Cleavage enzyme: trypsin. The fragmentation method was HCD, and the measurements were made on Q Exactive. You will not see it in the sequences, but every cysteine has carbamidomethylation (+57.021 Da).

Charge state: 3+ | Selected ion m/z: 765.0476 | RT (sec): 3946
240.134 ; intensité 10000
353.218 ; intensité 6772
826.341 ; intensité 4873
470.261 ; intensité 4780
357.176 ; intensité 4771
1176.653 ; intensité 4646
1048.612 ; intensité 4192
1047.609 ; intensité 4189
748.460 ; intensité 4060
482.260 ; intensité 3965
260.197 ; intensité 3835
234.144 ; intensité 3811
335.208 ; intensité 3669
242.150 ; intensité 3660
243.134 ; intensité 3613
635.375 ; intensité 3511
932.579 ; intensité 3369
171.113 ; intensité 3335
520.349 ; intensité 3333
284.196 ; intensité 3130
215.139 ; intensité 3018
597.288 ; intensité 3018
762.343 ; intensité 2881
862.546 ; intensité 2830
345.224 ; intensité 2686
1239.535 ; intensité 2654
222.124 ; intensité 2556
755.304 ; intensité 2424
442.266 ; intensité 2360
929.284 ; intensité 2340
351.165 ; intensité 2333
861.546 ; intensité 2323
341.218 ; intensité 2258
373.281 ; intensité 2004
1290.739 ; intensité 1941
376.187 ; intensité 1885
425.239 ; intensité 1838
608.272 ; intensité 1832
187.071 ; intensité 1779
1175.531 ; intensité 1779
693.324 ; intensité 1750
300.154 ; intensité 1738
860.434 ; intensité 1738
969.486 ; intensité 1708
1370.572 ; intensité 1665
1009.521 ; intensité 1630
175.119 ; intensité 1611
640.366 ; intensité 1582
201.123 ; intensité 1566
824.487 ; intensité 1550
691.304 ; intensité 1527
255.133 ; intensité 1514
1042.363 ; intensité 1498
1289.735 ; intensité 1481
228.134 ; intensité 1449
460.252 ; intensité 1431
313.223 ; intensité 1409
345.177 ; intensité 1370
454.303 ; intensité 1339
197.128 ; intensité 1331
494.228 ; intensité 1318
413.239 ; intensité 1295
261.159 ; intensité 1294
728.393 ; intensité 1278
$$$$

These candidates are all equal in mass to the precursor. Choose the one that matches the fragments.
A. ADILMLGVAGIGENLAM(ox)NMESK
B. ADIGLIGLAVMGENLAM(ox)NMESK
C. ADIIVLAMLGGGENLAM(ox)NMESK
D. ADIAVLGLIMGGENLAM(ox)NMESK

Answer B: ADIGLIGLAVMGENLAM(ox)NMESK. The counts of b and y ions that match are 9 for A, 13 for B, 9 for C and 10 for D.

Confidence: near certain
Peaks accounted for: 234.14 (y2 +SK), 494.23 (y4 +ME), 608.27 (y5 +N), 755.30 (y6 +M(ox)), 826.34 (y7 +A), 1239.54 (y11), 1370.57 (y12 +M), 187.07 (b2 +AD), 300.15 (b3 +I), 357.18 (b4 +G), 470.26 (b5 +L), 640.37 (b7 +IG), 824.49 (b9 +LA), 345.18 (y3-H2O), 691.30 (y6-CH4SO), 762.34 (y7-CH4SO), 1175.53 (y11-CH4SO), 442.27 (a5), 242.15 (GLA internal), 284.20 (IGL internal), 341.22 (GLIG internal)